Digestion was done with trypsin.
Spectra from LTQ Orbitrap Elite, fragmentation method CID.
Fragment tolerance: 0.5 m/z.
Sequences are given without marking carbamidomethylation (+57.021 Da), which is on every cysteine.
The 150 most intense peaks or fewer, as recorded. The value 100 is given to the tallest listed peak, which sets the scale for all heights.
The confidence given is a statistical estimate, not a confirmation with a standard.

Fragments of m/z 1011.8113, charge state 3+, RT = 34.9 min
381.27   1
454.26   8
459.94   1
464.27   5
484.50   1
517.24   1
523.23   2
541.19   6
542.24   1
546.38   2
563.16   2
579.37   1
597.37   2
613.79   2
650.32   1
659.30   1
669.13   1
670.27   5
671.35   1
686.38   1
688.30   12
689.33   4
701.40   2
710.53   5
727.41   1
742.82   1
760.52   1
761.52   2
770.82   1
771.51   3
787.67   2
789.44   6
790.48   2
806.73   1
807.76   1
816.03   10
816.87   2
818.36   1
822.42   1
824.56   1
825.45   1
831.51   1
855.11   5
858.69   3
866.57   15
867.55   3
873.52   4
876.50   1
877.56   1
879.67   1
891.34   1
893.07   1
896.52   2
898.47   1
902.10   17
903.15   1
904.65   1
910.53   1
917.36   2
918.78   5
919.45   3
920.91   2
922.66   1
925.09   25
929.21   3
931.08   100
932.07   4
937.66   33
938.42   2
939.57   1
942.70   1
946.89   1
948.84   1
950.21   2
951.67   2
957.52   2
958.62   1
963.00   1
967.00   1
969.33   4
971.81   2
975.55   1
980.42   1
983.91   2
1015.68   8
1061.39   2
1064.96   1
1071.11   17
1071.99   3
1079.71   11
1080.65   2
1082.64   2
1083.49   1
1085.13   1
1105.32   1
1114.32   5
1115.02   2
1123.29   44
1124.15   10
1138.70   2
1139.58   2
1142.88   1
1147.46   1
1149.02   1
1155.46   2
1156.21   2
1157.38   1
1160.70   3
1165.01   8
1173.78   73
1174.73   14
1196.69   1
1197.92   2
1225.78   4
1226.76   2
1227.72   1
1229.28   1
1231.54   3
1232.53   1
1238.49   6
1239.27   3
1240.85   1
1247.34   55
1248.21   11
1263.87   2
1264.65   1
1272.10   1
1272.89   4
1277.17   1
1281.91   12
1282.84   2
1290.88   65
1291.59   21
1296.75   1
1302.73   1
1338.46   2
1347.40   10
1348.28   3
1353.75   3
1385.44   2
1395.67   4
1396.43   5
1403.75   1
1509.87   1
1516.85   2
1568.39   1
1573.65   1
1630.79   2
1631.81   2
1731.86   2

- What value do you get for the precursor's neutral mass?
  3032.412 Da, which is the difference m/z − 1.00728 multiplied by 3.

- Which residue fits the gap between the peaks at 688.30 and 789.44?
  Gap: 101.14 | Match: threonine (T) | Residue mass: 101.05

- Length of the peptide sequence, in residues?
  29 amino acid residues.

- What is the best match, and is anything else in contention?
  AGDPLSFTSQGVAATGGYQSQHYFVSETK
Confidence: 0.99

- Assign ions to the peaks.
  {"454.26": "b5", "464.27": "y4", "541.19": "b6", "542.24": "b6 isotope", "563.16": "y5", "670.27": "b7-H2O", "671.35": "b7-H2O isotope", "688.30": "b7", "689.33": "b7 isotope", "710.53": "y6", "771.51": "b8-H2O", "789.44": "b8", "790.48": "b8 isotope", "816.03": "y14^2", "866.57": "y15^2", "873.52": "y7", "902.10": "y16^2", "931.08": "y26^3", "937.66": "y17^2", "1015.68": "y19^2", "1079.71": "y20^2", "1123.29": "y21^2", "1160.70": "b12", "1165.01": "y22-NH3^2 or y22-H2O^2", "1173.78": "y22^2", "1225.78": "y10", "1226.76": "y10 isotope", "1231.54": "b13", "1232.53": "b13 isotope", "1247.34": "y23^2", "1281.91": "y24-H2O^2 or y24-NH3^2", "1290.88": "y24^2", "1347.40": "y25^2", "1353.75": "y11", "1395.67": "y26^2", "1630.79": "y14", "1631.81": "y14 isotope"}

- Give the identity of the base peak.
  m/z 931.08 is y26^3: the last 26 residues (PLSFTSQGVAATGGYQSQHYFVSETK), charge 3+.

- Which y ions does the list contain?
  y4, y5, y6, y7, y10, y11, y14, y15, y16, y17, y19, y20, y21, y22, y23, y24, y25 and y26.

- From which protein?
  Lipoprotein (MXAN_1689, Q1DBN2, Myxococcus xanthus), residues 112 to 140.